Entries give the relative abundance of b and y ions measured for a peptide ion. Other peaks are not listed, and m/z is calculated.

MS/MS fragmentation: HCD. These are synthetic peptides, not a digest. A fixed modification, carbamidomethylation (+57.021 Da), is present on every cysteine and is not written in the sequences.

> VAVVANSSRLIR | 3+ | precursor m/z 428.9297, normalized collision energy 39
171.113 / 100% b2
508.304 / 87% y9(2+)
175.119 / 71% y1
458.770 / 65% y8(2+)
557.838 / 58% y10(2+)
593.357 / 44% y11(2+)
270.181 / 18% b3
401.287 / 11% y3
423.251 / 11% y7(2+)
288.203 / 8% y2
916.532 / 8% y8
366.230 / 7% y6(2+)
499.293 / 6% b10(2+)
845.495 / 4% y7
322.714 / 3% y5(2+)
1015.601 / 2% y9
731.452 / 2% y6
279.198 / 1% y4(2+)
644.420 / 1% y5
997.579 / 1% b10
442.751 / 1% b9(2+)

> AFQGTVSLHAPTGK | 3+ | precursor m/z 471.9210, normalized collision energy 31
534.296 / 100% y11(2+)
402.235 / 65% y4
405.727 / 45% y8(2+)
810.447 / 44% y8
219.113 / 43% b2
473.272 / 40% y5
610.331 / 33% y6
147.113 / 26% y1
598.325 / 23% y12(2+)
455.261 / 23% y9(2+)
471.246 / 23% b9(2+)
305.669 / 19% y6(2+)
723.415 / 18% y7
505.785 / 16% y10(2+)
204.134 / 15% y2
909.515 / 11% y9
305.182 / 8% y3
1067.584 / 6% y11
347.171 / 5% b3
555.291 / 5% b11(2+)
362.211 / 4% y7(2+)

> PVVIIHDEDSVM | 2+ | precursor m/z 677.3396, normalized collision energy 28
553.280 / 100% b10(2+)
1105.552 / 86% b10
150.058 / 74% y1
197.128 / 69% b2
1157.551 / 39% y10
509.764 / 34% b9(2+)
296.197 / 31% b3
249.127 / 27% y2
1018.520 / 21% b9
1204.621 / 21% b11
409.281 / 18% b4
1058.482 / 17% y9
832.314 / 13% y7
945.398 / 12% y8
903.493 / 10% b8
659.424 / 9% b6
1256.619 / 9% y11
522.365 / 8% b5
774.451 / 7% b7
452.250 / 5% b8(2+)
602.814 / 5% b11(2+)
336.159 / 2% y3
451.186 / 2% y4

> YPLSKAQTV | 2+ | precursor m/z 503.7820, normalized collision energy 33
422.250 / 100% y8(2+)
633.357 / 68% y6
746.441 / 59% y7
843.493 / 28% y8
261.123 / 22% b2
219.134 / 22% y2
546.325 / 12% y5
118.086 / 9% y1
347.193 / 5% y3
374.207 / 4% b3
788.430 / 3% b7
589.334 / 3% b5
660.372 / 3% b6
461.239 / 3% b4
418.230 / 2% y4
889.478 / 1% b8
445.243 / 1% b8(2+)

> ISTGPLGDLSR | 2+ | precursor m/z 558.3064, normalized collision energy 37
547.283 / 100% y5
814.442 / 76% y8
757.420 / 72% y7
1002.521 / 55% y10
915.489 / 52% y9
379.214 / 52% y7(2+)
375.235 / 51% y3
660.367 / 49% y6
201.123 / 21% b2
175.119 / 17% y1
490.262 / 13% y4
407.725 / 8% y8(2+)
262.151 / 6% y2
741.378 / 2% b8
359.193 / 1% b4
456.245 / 1% b5
330.687 / 1% y6(2+)
501.764 / 1% y10(2+)
458.248 / 1% y9(2+)
626.351 / 1% b7